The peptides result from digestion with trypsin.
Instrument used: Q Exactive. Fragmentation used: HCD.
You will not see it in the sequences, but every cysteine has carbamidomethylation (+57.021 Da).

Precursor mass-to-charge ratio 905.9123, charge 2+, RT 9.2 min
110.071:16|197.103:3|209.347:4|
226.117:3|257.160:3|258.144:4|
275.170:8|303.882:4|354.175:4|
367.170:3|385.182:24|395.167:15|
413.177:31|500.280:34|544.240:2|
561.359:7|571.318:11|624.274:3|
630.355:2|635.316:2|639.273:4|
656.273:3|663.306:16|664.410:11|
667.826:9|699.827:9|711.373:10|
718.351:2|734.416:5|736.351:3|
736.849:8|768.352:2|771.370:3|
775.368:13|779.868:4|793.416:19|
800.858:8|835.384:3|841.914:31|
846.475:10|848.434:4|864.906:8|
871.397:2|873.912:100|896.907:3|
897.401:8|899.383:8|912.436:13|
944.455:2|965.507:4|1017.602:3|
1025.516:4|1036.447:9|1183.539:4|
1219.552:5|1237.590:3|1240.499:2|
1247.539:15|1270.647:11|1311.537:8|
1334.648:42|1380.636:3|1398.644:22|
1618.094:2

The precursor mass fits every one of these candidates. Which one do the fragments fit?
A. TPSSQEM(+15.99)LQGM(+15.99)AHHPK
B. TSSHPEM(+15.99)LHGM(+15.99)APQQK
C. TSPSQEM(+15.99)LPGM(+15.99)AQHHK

B, namely TSSHPEM(+15.99)LHGM(+15.99)APQQK. b and y ion matches: 1 for A, 17 for B and 0 for C.

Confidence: near certain
Matched peaks: 873.912 precursor-CH4SO++ | 1334.648 y12-CH4SO | 500.280 y4 | 413.177 b4 | 385.182 a4 | 1398.644 y12 | 110.071 immonium H | 1247.539 b12-CH4SO | 395.167 b4-H2O | 912.436 y8 | 775.368 y7 | 571.318 y5 | 711.373 y7-CH4SO | 1036.447 b9 | 699.827 y12++ | 667.826 y12-CH4SO++ | 275.170 y2 | 1311.537 b12 | 897.401 precursor-NH3++ | 899.383 b8 | 258.144 y2-NH3 | 354.175 PQQ internal | 1025.516 y9 | 848.434 y8-CH4SO | 639.273 b6 | 896.907 precursor-H2O++ | 1237.590 y11-CH4SO | 1380.636 y12-H2O | 736.351 y13-CH4SO++ | 257.160 y2-H2O | 656.273 b12++ | 624.274 PEM(+15.99)LH internal | 768.352 y13++ | 718.351 y6 | 1240.499 b11 | 871.397 a8